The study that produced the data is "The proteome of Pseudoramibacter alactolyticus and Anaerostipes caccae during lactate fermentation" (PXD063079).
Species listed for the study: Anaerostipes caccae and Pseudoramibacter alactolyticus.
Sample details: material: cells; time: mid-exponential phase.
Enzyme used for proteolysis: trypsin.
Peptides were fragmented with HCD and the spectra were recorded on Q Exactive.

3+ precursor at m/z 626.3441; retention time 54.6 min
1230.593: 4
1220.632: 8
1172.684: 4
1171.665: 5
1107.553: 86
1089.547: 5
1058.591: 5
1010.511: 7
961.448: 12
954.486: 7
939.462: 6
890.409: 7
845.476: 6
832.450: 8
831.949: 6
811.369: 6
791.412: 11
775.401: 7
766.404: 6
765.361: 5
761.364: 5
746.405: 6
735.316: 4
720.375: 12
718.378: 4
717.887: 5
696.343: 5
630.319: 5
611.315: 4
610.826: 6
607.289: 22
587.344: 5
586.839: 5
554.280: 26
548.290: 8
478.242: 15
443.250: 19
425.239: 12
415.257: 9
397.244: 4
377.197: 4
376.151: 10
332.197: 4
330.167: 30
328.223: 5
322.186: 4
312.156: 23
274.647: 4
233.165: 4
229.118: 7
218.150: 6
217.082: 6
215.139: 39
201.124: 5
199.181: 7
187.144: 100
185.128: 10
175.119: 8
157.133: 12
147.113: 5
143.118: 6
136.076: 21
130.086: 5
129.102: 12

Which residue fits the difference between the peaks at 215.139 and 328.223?
Between the peaks lies a gap of 113.084, matching leucine or isoleucine (L/I), for which the residue mass is 113.084.

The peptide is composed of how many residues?
Number of residues: 17.

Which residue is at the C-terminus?
It is lysine (K).

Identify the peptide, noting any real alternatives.
1. TLLDTLIPAKDAFMEAK 99%

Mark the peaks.
129.102 y1-18 | 130.086 y1-17 | 147.113 y1 | 187.144 a2 | 201.124 y2-17 | 215.139 b2 | 217.082 int(DT) | 218.150 y2 | 229.118 int(LD) | 328.223 b3 | 330.167 y3-17 | 415.257 a4 | 425.239 b4-18 | 443.250 b4 | 554.280 y10(2+) | 607.289 y5-18 | 610.826 y11(2+) | 696.343 y6 | 717.887 y13(2+) | 775.401 y14(2+) | 811.369 y7 | 831.949 y15(2+) | 832.450 y15(2+) isotope | 939.462 y8 | 1089.547 y10-18 | 1107.553 y10 | 1220.632 y11